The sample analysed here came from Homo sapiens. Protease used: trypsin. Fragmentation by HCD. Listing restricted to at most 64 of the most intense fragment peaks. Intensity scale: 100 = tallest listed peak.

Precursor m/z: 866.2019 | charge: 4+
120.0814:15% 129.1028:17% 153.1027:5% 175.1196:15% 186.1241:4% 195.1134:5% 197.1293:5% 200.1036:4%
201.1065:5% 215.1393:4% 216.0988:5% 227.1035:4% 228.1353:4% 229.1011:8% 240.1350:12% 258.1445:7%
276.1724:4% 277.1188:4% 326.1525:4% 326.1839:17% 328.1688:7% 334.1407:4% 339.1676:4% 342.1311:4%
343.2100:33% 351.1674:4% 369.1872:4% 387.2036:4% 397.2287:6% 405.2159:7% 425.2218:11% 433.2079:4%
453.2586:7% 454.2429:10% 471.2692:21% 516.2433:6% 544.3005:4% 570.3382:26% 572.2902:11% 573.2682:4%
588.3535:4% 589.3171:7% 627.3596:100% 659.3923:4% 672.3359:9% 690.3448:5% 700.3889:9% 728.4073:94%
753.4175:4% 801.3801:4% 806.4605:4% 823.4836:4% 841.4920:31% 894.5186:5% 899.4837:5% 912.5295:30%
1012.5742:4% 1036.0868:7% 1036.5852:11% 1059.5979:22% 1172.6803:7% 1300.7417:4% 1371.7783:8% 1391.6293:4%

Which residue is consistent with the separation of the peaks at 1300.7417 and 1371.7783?
Observed difference: 71.0366. Matching residue: alanine (A). Residue mass: 71.0371.

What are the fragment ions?
175.1196: y1; 343.2100: y3; 471.2692: y4; 570.3382: y5; 627.3596: y6; 728.4073: y7; 841.4920: y8; 912.5295: y9; 1059.5979: y10; 1172.6803: y11; 1300.7417: y12; 1371.7783: y13; 1036.0868: y19²⁺; 258.1445: b2; 405.2159: b3; 690.3448: b6; 1391.6293: b12; 326.1839: y3-NH3; 453.2586: y4-H2O; 454.2429: y4-NH3; 823.4836: y8-H2O; 894.5186: y9-H2O; 240.1350: b2-H2O; 387.2036: b3-H2O; 516.2433: b4-H2O; 573.2682: b5-H2O; 672.3359: b6-H2O; 801.3801: b7-H2O; 195.1134: int. PP; 197.1293: int. LT-H2O; 200.1036: int. AQ; 201.1065: int. PM-CO; 215.1393: int. LT; 216.0988: int. NT; 227.1035: int. EP; 228.1353: int. LN; 229.1011: int. PM; 276.1724: int. KF; 277.1188: int. FE; 326.1525: int. PPM; 328.1688: int. PMV; 334.1407: int. FEG; 342.1311: int. DEP; 425.2218: int. PPMV; 433.2079: int. FEGV; 572.2902: int. PPMVF; 700.3889: int. PPMVFK; 120.0814: immonium F; 1036.5852: y19²⁺+i

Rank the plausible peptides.
EKFEGVELNTDEPPMVFKAQLFALTGVQPAR - 99%

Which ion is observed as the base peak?
The peak at m/z 627.3596 is the ion y6, which here means the last 6 residues (GVQPAR), charge 1+.